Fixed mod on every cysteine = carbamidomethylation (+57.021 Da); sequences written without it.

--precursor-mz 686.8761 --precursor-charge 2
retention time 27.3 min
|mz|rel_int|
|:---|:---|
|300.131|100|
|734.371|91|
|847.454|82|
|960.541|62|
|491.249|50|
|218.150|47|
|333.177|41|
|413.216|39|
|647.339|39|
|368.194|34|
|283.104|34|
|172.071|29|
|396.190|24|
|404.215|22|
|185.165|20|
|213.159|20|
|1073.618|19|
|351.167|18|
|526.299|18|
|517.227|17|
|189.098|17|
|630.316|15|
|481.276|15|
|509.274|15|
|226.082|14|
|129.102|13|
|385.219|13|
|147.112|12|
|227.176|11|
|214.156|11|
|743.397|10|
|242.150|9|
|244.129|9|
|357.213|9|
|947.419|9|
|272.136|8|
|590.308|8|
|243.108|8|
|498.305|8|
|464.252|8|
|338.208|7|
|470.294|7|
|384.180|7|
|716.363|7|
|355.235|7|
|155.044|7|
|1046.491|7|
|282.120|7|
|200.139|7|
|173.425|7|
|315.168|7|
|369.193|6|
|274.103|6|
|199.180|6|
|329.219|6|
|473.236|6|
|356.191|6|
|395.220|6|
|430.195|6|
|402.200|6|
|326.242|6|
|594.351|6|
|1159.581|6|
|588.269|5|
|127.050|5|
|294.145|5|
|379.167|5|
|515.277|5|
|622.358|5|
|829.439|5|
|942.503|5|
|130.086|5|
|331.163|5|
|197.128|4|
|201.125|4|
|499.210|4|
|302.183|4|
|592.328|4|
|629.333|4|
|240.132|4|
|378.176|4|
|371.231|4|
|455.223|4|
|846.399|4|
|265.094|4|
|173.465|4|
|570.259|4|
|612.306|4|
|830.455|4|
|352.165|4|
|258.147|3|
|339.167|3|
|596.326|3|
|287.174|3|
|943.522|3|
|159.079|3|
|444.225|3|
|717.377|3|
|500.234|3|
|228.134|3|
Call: GNQLLISGVSAN[Deamidated]AK 0.99
Molecular formula: C58H101N17O21
Calculated monoisotopic mass: 1371.7358 Da
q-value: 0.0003
Protein: DNA polymerase III, beta subunit (dnaN, D5RAM5)
Taxon: Fusobacterium nucleatum
Order not shown by the fragments: G1-N2
Fragment ions:
y1 +K 147.11
y2 +A 218.15
y3 +N[Deamidated] 333.18
y4 +A 404.22
y5 +S 491.25
y6 +V 590.31
y7 +G 647.34
y8 +S 734.37
y9 +I 847.45
y10 +L 960.54
y11 +L 1073.62
b2 +GN 172.07
b3 +Q 300.13
b4 +L 413.22
b5 +L 526.30
y1-H2O 129.10
y1-NH3 130.09
y2-H2O 200.14
y2-NH3 201.13
y5-H2O 473.24
y7-H2O 629.33
y7-NH3 630.32
y7-H2O++ 315.17
y8-H2O 716.36
y9-H2O 829.44
y10-NH3 943.52
y12-H2O++ 592.33
b2-NH3 155.04
b3-H2O 282.12
b3-NH3 283.10
b4-NH3 396.19
b5-NH3 509.27
b6-NH3 622.36
a3 272.14
a4 385.22
a5 498.31
LL-CO internal 199.18
QL-CO internal 214.16
LL internal 227.18
ISG-H2O internal 240.13
QL internal 242.15
NQ internal 243.11
SGV internal 244.13
ISG internal 258.15
SAN[Deamidated] internal 274.10
SGVS internal 331.16
QLL internal 355.24
NQL internal 356.19
ISGV internal 357.21
LISG internal 371.23

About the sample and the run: Organism of origin: Fusobacterium nucleatum subsp. nucleatum ATCC 23726. Recorded for this sample: strain: ATCC 23726. The sample was digested using trypsin. The fragmentation method was HCD, and the measurements were made on Orbitrap Fusion.